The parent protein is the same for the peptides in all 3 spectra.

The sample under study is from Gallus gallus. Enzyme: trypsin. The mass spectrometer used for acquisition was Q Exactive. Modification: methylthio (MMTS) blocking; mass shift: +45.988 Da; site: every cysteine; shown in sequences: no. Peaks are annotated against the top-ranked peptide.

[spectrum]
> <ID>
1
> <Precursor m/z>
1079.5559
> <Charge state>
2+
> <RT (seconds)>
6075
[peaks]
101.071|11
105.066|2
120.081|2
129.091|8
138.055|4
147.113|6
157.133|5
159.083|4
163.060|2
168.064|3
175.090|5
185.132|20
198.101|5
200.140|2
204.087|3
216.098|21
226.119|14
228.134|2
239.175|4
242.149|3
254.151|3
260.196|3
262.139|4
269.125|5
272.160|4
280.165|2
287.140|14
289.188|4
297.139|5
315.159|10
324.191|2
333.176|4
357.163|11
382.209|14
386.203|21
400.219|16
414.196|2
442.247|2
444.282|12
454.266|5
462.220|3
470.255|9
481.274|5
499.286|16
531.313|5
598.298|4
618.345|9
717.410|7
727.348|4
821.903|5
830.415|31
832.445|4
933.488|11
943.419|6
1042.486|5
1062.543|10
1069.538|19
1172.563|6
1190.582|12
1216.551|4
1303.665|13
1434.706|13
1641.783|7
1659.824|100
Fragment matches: y15 = 1659.824, y15^2+ = 830.415, SQ internal = 216.098, ASQV internal = 386.203, b4 = 400.219, b5 = 499.286, PQ internal = 226.119, b4-H2O = 382.209, y13 = 1434.706, y12 = 1303.665, y11 = 1190.582, y4 = 444.282, Imm-Q = 101.071, y9 = 933.488, y6 = 618.345, y7 = 717.410, y1 = 147.113, y15-NH3^2+ = 821.903, y5 = 531.313, a2 = 157.133, b5-H2O = 481.274, y8 = 832.445, PQMLQE internal = 727.348, b3 = 272.160, PQMLQ internal = 598.298, LQ internal = 242.149, y2 = 260.196, b3-H2O = 254.151, QV-CO internal = 200.140, QV internal = 228.134
Top candidate: IASQVPQMLQETDVSSPSIK (confidence 0.99)

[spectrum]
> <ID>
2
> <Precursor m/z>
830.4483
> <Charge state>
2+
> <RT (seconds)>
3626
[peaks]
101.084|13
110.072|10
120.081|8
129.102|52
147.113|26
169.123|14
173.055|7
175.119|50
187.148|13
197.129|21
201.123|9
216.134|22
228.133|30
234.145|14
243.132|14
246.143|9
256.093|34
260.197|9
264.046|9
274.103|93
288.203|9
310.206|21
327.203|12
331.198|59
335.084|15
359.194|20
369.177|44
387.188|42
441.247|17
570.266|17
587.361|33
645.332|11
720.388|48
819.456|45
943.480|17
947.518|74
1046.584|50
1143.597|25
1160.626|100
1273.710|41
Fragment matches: y11 = 1160.626, b3 = 274.103, y9 = 947.518, y3 = 331.198, y1-H2O = 129.102, y10 = 1046.584, y7 = 720.388, y8 = 819.456, b4-H2O = 369.177, b4 = 387.188, y12 = 1273.710, b3-H2O = 256.093, LN internal = 228.133, y1 = 147.113, y11-NH3 = 1143.597, y2-H2O = 216.134, a4 = 359.194, NVQV internal = 441.247, y2 = 234.145, LNV internal = 327.203, b2 = 173.055
Top candidate: GDTLLNVQVSSSKPSK (confidence 0.99)

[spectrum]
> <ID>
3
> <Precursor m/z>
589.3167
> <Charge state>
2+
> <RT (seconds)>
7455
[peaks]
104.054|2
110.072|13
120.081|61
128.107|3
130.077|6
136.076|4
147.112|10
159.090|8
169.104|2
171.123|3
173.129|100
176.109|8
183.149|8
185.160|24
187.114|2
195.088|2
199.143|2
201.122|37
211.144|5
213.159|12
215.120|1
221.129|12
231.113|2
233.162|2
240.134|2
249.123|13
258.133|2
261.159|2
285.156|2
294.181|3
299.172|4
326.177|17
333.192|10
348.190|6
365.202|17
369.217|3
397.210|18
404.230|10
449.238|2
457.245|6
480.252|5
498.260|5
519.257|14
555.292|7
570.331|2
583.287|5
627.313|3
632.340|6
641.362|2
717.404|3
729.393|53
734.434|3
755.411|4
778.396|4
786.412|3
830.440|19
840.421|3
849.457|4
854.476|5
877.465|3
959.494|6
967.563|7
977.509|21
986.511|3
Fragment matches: a2 = 173.129, Imm-F = 120.081, y6 = 729.393, b2 = 201.122, y8 = 977.509, y7 = 830.440, PIDA internal = 397.210, y6^2+ = 365.202, y4 = 519.257, FT internal = 249.123, FT-CO internal = 221.129, y2 = 333.192, y3 = 404.230, y1 = 147.112, Imm-W = 159.090, PI-CO internal = 183.149, y8-H2O = 959.494, b3 = 348.190, y5 = 632.340, PIDAW internal = 583.287, y8-H2O^2+ = 480.252, PI internal = 211.144, LF-CO internal = 233.162, FT-H2O internal = 231.113, b4 = 449.238, LF internal = 261.159, b6-H2O = 641.362
Top candidate: SLFTPIDAWK (confidence 0.99)

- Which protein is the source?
  Metadherin (MTDH, A0A8V0YA02).

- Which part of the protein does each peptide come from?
  GDTLLNVQVSSSKPSK (254-269), SLFTPIDAWK (355-364), IASQVPQMLQETDVSSPSIK (570-589).

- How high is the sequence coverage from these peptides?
  Sequence coverage is 7% (46 of 620 residues).